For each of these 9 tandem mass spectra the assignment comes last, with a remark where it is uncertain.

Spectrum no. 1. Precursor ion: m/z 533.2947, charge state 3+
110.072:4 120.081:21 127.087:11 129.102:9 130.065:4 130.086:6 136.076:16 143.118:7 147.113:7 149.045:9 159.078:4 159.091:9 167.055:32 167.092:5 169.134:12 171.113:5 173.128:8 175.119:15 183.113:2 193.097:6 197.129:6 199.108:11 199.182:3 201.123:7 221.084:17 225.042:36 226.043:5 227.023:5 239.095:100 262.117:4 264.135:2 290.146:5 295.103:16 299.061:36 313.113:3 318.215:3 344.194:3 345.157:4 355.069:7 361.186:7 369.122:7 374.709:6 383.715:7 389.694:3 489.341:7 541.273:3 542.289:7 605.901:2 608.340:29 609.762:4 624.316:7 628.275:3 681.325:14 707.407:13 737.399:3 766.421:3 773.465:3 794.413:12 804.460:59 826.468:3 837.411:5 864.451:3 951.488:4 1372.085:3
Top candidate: GGTTH[Carbamidomethyl]LGLPVFNTVK
Posterior probability: 20%
Runners-up: [Carbamidomethyl]-GGTTHLGLPVFNTVK (confidence 15%); other (confidence 65%)
Annotation (best match):
110.072 Imm-H
120.081 Imm-F
129.102 y_1-H2O
130.086 y_1-NH3
147.113 y_1
344.194 internal PVF
361.186 internal VFN
608.340 y_5
624.316 b_6
681.325 b_7
707.407 y_6
766.421 a_8
794.413 b_8
804.460 y_7

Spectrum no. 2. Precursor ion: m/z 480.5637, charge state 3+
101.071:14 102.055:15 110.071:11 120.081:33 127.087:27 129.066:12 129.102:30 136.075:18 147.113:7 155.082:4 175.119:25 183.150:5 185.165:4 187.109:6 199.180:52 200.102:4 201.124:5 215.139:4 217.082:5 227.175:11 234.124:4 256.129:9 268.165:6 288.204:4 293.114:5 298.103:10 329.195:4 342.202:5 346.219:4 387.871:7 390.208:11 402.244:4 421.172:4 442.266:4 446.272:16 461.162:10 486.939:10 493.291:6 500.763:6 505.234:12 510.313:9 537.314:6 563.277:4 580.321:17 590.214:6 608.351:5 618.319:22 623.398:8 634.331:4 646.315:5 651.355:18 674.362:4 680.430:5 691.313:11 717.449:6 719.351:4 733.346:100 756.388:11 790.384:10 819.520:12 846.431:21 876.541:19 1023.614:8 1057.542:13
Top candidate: GASESDLEASFK[Carbamyl]R
Posterior probability: 75%
Runners-up: other (confidence 25%)
Annotation:
101.071 a_2
102.055 Imm-E
120.081 Imm-F
129.066 b_2
175.119 y_1
329.195 y_2-NH3
346.219 y_2
493.291 y_3
580.321 y_4
634.331 y_5-NH3
651.355 y_5

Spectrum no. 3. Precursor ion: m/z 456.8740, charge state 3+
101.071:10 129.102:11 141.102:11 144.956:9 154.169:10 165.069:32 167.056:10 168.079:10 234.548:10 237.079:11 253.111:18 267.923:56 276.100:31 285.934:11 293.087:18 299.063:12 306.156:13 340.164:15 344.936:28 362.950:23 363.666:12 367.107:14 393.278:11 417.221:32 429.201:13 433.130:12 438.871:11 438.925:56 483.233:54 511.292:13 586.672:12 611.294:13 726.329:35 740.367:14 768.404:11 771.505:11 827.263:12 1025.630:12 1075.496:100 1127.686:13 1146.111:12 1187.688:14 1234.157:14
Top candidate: M[Oxidation]QQPAAN[Deamidated]GHGNAR
Posterior probability: 30%
Runners-up: other (confidence 70%)
Annotation:
101.071 Imm-Q
276.100 b_2
306.156 y_6^2
340.164 b_3-CH4SO
363.666 y_7^2
417.221 y_4
483.233 y_10^2
611.294 y_6
726.329 y_7

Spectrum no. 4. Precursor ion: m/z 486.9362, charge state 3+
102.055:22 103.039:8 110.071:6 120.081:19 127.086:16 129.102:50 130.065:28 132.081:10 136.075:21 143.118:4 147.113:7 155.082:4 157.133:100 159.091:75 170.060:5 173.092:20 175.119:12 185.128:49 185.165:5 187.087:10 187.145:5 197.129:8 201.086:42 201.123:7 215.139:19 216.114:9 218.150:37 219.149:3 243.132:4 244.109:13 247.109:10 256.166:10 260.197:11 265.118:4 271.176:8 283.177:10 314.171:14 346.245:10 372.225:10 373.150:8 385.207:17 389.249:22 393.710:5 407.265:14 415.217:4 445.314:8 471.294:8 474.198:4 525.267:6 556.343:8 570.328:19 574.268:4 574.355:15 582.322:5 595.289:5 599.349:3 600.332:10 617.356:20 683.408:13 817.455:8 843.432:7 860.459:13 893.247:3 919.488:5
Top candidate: ALAELTGWEVK[Carbamyl]KA
Posterior probability: 75%
Runners-up: ALAELTGWEVKK[Carbamyl]A (confidence 5%); other (confidence 20%)
Annotation (best match):
102.055 Imm-E
157.133 a_2
159.091 Imm-W
173.092 internal AE-CO
185.128 b_2
187.145 internal LT-CO
197.129 internal LT-H2O
201.086 internal AE
201.123 y_2-NH3
215.139 internal LT
216.114 internal GW-CO
218.150 y_2
243.132 internal EL
244.109 internal GW
256.166 b_3
271.176 internal VK[Carbamyl]
314.171 internal LAE
372.225 y_3-NH3
373.150 internal GWE
385.207 b_4
389.249 y_3
393.710 y_6-NH3^2
415.217 internal AELT
471.294 y_4-NH3
474.198 internal TGWE
600.332 y_5-NH3
617.356 y_5
843.432 y_7-NH3
860.459 y_7

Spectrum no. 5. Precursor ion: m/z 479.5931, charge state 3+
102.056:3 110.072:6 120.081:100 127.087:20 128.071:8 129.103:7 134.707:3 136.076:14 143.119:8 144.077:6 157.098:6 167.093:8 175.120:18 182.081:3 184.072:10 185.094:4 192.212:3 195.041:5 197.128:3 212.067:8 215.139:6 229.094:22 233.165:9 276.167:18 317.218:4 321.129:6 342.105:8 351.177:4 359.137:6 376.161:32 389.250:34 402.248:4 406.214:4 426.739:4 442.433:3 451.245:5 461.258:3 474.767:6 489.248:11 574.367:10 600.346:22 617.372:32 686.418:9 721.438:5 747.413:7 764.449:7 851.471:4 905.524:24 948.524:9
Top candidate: NNFLPSFGK[Carbamyl]ITR
Posterior probability: 90%
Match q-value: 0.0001
Annotation:
120.081 Imm-F
157.098 internal PS-CO
175.120 y_1
185.094 internal PS
197.128 internal IT-H2O
212.067 b_2-NH3
215.139 internal IT
229.094 b_2
276.167 y_2
359.137 b_3-NH3
376.161 b_3
389.250 y_3
474.767 y_8^2
489.248 b_4
600.346 y_5-NH3
617.372 y_5
747.413 y_6-NH3
764.449 y_6
851.471 y_7
948.524 y_8

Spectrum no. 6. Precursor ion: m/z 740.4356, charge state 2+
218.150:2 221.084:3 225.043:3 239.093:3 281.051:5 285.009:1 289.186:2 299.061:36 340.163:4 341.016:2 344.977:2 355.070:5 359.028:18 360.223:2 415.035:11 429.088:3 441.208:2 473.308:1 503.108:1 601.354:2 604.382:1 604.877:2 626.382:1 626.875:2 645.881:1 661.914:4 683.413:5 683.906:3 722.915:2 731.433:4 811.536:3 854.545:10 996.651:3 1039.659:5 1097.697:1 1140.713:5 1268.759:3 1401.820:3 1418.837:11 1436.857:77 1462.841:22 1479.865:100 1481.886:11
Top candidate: NPQTGKPIK[Carbamyl]IAAAK
Posterior probability: 30%
Runners-up: other (confidence 70%)
Annotation:
218.150 y_2
289.186 y_3
340.163 b_3
360.223 y_4
441.208 b_4
473.308 y_5
683.413 y_13^2
731.433 precursor-H2O^2
854.545 y_8
1039.659 y_10
1140.713 y_11
1268.759 y_12
1479.865 precursor

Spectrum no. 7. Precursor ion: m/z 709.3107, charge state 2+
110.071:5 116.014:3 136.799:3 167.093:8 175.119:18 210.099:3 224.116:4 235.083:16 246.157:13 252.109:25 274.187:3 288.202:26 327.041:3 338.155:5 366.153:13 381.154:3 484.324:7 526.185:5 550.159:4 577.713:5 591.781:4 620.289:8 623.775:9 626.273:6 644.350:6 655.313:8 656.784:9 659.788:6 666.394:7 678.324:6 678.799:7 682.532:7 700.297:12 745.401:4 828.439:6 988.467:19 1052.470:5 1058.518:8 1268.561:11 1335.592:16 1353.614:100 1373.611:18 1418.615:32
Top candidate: GGGH[Carbamidomethyl]C[Carbamidomethyl]M[Oxidation]TC[Carbamidomethyl]PIVR
Posterior probability: 40%
Runners-up: [Carbamidomethyl]-GGGHC[Carbamidomethyl]M[Oxidation]TC[Carbamidomethyl]PIVR (confidence 35%); other (confidence 25%)
Annotation (best match):
110.071 Imm-H
175.119 y_1
274.187 y_2
338.155 a_4
366.153 b_4
484.324 y_4
526.185 b_5
591.781 y_9-CH4SO^2
623.775 y_9^2
644.350 y_5
700.297 precursor-H2O^2
745.401 y_6
828.439 y_7-CH4SO
988.467 y_8-CH4SO
1052.470 y_8

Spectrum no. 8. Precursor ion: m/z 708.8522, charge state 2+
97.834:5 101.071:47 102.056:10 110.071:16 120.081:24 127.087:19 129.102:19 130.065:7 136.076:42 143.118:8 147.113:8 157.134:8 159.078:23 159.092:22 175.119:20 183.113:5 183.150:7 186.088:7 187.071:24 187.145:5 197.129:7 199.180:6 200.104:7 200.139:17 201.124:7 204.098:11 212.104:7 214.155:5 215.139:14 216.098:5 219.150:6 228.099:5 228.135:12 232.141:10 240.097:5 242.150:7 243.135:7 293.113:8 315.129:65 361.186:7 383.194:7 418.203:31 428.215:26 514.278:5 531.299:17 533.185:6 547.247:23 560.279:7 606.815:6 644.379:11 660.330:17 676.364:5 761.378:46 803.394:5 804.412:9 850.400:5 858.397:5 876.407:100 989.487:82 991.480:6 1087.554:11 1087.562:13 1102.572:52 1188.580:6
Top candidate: DAQLLDTLEGE[Carbamidomethyl]R
Posterior probability: 70%
Runners-up: other (confidence 30%)
Annotation:
101.071 Imm-Q
102.056 Imm-E
159.078 a_2
175.119 y_1
187.071 b_2
187.145 internal TL-CO
197.129 internal TL-H2O
200.104 internal AQ
214.155 internal QL-CO
215.139 internal TL
242.150 internal QL
243.135 internal LE
315.129 b_3
361.186 y_2
418.203 y_3
428.215 b_4
547.247 y_4
606.815 y_10-H2O^2
660.330 y_5
761.378 y_6
858.397 y_7-H2O
876.407 y_7
989.487 y_8
1102.572 y_9

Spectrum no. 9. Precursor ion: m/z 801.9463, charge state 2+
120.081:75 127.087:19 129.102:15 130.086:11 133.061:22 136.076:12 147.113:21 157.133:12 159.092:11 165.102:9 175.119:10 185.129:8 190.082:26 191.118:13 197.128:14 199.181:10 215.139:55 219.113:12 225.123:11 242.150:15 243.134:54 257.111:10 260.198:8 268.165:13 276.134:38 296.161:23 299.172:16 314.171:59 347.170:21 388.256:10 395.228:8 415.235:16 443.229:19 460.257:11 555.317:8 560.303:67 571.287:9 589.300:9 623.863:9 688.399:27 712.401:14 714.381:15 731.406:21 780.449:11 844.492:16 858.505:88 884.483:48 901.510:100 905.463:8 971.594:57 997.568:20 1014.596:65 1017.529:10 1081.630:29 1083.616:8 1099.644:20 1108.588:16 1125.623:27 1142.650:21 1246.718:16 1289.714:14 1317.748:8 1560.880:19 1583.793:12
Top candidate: ELAFQLGLK[Carbamyl]GDQIK
Posterior probability: 90%
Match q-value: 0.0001
Annotation:
120.081 Imm-F
129.102 y_1-H2O
130.086 y_1-NH3
147.113 y_1
157.133 internal LA-CO
185.129 internal LA
191.118 internal AF-CO
215.139 a_2
219.113 internal AF
225.123 b_2-H2O
242.150 internal QL
243.134 b_2
260.198 y_2
276.134 internal FQ
296.161 b_3-H2O
299.172 internal QLG
314.171 b_3
347.170 internal AFQ
388.256 y_3
443.229 b_4-H2O
460.257 internal LAFQ
560.303 y_5
571.287 b_5-H2O
589.300 b_5
714.381 y_6-NH3
731.406 y_6
844.492 y_7
884.483 y_8-NH3
901.510 y_8
997.568 y_9-NH3
1014.596 y_9
1125.623 y_10-NH3
1142.650 y_10
1289.714 y_11

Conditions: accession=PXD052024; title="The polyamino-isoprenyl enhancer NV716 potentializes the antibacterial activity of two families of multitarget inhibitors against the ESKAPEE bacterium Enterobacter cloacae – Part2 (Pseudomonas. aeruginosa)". Material from Pseudomonas aeruginosa BWHPSA046 was analysed. Proteins were digested with trypsin. Acquisition instrument: Q Exactive Plus. Fragments with a clear isotope pattern were recalculated as singly charged ions.